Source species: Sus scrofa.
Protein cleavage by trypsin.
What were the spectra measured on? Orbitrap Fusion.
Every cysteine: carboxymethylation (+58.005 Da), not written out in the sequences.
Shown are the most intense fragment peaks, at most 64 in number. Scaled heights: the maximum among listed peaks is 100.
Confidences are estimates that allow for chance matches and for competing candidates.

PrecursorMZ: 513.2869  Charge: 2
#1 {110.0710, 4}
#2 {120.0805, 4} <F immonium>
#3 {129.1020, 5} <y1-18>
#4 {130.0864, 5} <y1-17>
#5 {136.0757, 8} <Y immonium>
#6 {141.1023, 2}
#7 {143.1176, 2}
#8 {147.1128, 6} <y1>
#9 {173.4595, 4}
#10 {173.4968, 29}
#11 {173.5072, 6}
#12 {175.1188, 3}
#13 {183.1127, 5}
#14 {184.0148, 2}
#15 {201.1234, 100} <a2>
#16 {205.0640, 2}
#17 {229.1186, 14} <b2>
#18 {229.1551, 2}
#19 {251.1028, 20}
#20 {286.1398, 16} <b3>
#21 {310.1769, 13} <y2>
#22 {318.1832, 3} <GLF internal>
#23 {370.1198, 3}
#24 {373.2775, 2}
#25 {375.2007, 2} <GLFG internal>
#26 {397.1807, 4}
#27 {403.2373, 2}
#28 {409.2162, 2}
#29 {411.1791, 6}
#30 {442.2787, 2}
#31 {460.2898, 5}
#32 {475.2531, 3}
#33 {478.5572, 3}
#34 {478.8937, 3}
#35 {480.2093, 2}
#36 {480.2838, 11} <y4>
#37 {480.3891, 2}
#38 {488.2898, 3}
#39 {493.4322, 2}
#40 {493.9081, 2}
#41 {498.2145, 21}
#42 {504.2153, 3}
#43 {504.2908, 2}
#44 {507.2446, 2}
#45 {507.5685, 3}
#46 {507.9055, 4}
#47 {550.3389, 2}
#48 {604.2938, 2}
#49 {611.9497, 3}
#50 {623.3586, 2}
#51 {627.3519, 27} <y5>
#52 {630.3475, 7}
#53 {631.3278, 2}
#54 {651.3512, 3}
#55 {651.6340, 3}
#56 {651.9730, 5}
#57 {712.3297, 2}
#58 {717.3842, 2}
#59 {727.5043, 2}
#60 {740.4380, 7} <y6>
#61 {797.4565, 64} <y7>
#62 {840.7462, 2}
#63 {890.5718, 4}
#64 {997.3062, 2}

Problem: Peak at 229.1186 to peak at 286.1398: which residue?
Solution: Peak-to-peak difference 57.0212; matches glycine (G), residue mass 57.0215.

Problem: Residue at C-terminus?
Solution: K = lysine.

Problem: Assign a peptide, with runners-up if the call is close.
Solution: DLGLFGLYK (confidence 0.99)

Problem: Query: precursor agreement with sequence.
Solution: The theoretical value, m/z 513.2869, yields a relative error of -0.1 ppm.